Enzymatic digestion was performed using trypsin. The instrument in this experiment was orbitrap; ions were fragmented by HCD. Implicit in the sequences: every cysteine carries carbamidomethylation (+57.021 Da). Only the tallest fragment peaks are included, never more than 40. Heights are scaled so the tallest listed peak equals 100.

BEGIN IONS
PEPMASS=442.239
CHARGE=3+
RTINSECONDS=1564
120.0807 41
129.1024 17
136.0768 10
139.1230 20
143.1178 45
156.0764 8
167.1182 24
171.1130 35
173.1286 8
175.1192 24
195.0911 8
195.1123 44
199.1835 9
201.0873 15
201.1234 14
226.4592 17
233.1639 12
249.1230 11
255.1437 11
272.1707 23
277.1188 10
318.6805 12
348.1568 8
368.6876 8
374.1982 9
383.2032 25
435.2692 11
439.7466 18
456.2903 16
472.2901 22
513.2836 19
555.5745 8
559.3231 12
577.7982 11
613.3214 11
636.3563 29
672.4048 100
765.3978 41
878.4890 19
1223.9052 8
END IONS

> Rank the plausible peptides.
1. VAEFLEGHPAVR (confident, 99%)

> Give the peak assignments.
a2 (143.12), y7 (765.40), imm. F (120.08), b2 (171.11), y6 (636.36), y7++ (383.20), y1 (175.12), y9++ (513.28), y8 (878.49), y8++ (439.75), AE internal (201.09), y6++ (318.68), EF-CO internal (249.12), y10++ (577.80), y11++ (613.32), EF internal (277.12), y7-H2O++ (374.20), AEF internal (348.16)

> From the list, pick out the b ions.
b2.